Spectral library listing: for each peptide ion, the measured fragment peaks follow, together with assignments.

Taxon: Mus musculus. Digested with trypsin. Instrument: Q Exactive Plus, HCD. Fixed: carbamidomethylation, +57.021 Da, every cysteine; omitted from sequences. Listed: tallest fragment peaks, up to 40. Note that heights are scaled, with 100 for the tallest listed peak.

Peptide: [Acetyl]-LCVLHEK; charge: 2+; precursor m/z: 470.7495
[72.08, 5] = imm(V)
[84.08, 8] = imm(K-NH3)
[86.10, 26] = imm(L/I)
[97.45, 3]
[110.07, 14] = imm(H)
[110.10, 3]
[128.11, 100] = a(1)
[129.10, 7] = y(1)-H2O
[130.09, 4] = y(1)-NH3
[131.12, 4]
[133.04, 6] = imm(C(cam))
[147.11, 7] = y(1)
[155.12, 18]
[173.13, 7]
[207.11, 14]
[225.12, 4]
[232.11, 5]
[242.13, 3]
[251.15, 7] = int LH
[257.09, 5]
[258.14, 8] = y(2)-H2O
[267.11, 9] = int HE
[270.13, 9]
[274.12, 5]
[276.15, 8] = y(2)
[288.14, 6] = a(2)
[298.12, 4] = b(2)-H2O
[316.13, 10] = b(2)
[324.19, 4]
[350.22, 10] = int VLH
[380.19, 5] = int LHE
[413.21, 25] = y(3)
[415.20, 4] = b(3)
[479.26, 6] = int VLHE
[510.24, 5] = int CVLH
[526.30, 21] = y(4)
[625.36, 34] = y(5)
[639.29, 6]
[649.36, 4]
[785.39, 25] = y(6)
Assignment confidence: very likely